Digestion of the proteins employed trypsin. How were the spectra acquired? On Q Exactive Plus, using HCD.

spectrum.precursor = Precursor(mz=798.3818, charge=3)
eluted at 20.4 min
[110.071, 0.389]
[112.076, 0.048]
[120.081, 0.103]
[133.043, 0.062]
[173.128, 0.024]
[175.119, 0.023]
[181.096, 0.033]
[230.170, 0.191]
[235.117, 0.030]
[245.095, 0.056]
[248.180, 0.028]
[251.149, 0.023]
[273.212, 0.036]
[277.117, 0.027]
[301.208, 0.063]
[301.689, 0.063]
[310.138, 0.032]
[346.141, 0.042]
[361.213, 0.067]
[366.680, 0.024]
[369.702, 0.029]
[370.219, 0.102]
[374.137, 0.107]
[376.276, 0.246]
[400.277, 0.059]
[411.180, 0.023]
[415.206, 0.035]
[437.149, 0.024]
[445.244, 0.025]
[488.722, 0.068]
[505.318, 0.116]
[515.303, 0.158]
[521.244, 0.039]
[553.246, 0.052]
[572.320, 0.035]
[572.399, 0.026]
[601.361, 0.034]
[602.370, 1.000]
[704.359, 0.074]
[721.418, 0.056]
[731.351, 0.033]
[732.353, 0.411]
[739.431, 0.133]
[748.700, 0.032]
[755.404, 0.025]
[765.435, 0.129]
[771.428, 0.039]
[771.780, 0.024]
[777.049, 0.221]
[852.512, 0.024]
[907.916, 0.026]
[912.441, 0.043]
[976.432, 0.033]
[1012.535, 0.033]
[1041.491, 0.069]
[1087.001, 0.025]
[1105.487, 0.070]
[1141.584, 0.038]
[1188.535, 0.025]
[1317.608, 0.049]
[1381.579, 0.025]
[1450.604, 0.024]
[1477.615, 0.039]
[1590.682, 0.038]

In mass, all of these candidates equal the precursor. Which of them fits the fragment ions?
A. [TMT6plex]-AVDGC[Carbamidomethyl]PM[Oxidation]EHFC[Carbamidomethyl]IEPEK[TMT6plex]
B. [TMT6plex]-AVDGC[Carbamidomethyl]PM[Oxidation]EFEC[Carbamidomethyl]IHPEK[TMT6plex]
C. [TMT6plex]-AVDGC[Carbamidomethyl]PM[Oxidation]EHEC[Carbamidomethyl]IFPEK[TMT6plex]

Final answer: B, [TMT6plex]-AVDGC[Carbamidomethyl]PM[Oxidation]EFEC[Carbamidomethyl]IHPEK[TMT6plex].

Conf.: near certain, 99%
Assignments: 110.071 immonium H; 120.081 immonium F; 133.043 immonium C(cam); 230.170 cleaved tag; 235.117 int(HP); 245.095 int(PM[Oxidation]); 251.149 int(IH); 273.212 a1; 277.117 int(EF); 301.208 b1; 301.689 y3^2; 361.213 y4-H2O^2; 370.219 y4^2; 374.137 int(PM[Oxidation]E); 376.276 y1; 400.277 b2; 411.180 int(C[Carbamidomethyl]IH); 437.149 int(FEC[Carbamidomethyl]); 505.318 y2; 515.303 b3; 572.320 b4; 602.370 y3; 704.359 a5; 721.418 y4-H2O; 732.353 b5; 739.431 y4; 777.049 parent-CH4SO^3; 852.512 y5; 912.441 b7-CH4SO; 976.432 b7; 1012.535 y6; 1041.491 b8-CH4SO; 1105.487 b8; 1141.584 y7